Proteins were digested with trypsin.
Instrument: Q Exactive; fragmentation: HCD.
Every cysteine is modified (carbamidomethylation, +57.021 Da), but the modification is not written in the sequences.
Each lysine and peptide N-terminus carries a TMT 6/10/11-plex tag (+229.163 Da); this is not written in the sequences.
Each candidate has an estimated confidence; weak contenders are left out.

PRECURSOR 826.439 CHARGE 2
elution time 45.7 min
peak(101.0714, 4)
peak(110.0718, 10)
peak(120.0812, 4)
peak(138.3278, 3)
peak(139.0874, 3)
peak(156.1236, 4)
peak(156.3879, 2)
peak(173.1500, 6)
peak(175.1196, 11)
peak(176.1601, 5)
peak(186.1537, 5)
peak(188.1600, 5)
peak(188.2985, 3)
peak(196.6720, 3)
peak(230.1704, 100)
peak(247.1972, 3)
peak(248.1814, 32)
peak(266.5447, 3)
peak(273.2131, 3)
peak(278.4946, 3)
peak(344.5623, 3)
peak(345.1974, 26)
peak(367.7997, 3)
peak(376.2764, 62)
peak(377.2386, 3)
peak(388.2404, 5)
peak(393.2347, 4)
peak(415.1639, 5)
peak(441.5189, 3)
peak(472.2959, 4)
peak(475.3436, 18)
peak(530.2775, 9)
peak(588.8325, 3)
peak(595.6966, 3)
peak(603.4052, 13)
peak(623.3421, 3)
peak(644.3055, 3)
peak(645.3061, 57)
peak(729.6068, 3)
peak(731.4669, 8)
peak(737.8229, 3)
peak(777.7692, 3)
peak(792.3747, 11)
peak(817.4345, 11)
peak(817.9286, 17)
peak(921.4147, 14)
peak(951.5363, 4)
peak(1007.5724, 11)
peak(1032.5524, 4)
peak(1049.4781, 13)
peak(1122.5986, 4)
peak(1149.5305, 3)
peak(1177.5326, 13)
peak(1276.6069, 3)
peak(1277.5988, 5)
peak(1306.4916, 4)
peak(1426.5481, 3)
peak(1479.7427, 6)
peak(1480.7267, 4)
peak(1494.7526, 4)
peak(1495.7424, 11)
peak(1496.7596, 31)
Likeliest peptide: DANDFEQQVK
Confidence in the match: confident
Alternative assignments: none in contention
Molecular formula: C66[13C]8H116N16[15N]2O24 | Monoisotopic mass: 1650.8619 Da | Cleavages seen: 8 of 9 | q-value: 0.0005 | Observed mass: 1650.863 Da
Identified fragments:
101.0714: Q immonium
120.0812: F immonium
230.1704: intact tag
345.1974: b1
376.2764: y1
388.2404: a2
475.3436: y2
530.2775: b3
603.4052: y3
645.3061: b4
731.4669: y4
792.3747: b5
817.4345: prec-H2O^2
817.9286: prec-NH3^2
921.4147: b6
1007.5724: y6
1049.4781: b7
1122.5986: y7
1177.5326: b8
1276.6069: b9